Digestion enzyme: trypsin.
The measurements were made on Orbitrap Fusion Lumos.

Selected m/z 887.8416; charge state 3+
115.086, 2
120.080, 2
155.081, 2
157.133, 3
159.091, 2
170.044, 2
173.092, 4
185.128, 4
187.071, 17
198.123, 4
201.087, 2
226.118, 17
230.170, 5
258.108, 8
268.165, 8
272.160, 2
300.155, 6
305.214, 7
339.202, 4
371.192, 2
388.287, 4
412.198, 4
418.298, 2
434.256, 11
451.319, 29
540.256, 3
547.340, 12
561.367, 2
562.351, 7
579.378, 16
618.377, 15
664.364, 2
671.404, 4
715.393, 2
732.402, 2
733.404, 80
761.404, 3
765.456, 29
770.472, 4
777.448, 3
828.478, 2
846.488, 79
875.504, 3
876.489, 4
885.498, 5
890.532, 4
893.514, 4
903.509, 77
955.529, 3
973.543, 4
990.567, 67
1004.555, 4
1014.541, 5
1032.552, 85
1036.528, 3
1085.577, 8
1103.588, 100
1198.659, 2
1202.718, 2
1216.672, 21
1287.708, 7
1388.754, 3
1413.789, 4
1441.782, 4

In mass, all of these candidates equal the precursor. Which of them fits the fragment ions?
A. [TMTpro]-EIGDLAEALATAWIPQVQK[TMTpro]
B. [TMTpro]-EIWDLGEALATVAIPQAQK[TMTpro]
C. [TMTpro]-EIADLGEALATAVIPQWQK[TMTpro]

C, that is, [TMTpro]-EIADLGEALATAVIPQWQK[TMTpro].

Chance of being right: 0.99
What each peak is: y1 451.319 | y2 579.378 | y3 765.456 | y4 893.514 | y5 990.567 | y7 1202.718 | b1 434.256 | b2 547.340 | b3 618.377 | b4 733.404 | b5 846.488 | b6 903.509 | b7 1032.552 | b8 1103.588 | b9 1216.672 | b10 1287.708 | b11 1388.754 | y2-H2O 561.367 | y2-NH3 562.351 | y4-H2O 875.504 | y4-NH3 876.489 | y5-NH3 973.543 | b4-H2O 715.393 | b5-H2O 828.478 | b6-H2O 885.498 | b7-H2O 1014.541 | b8-H2O 1085.577 | b9-H2O 1198.659 | b12-H2O 1441.782 | a7 1004.555 | int. AT-H2O 155.081 | int. IA-CO 157.133 | int. AT 173.092 | int. IA 185.128 | int. AD 187.071 | int. PQ-CO 198.123 | int. EA 201.087 | int. PQ 226.118 | int. GEA 258.108 | int. TAV 272.160 | int. IAD 300.155 | int. IPQ 339.202 | int. LGEA 371.192 | int. PQW 412.198 | int. PQWQ 540.256 | Imm-W 159.091 | whole tag 305.214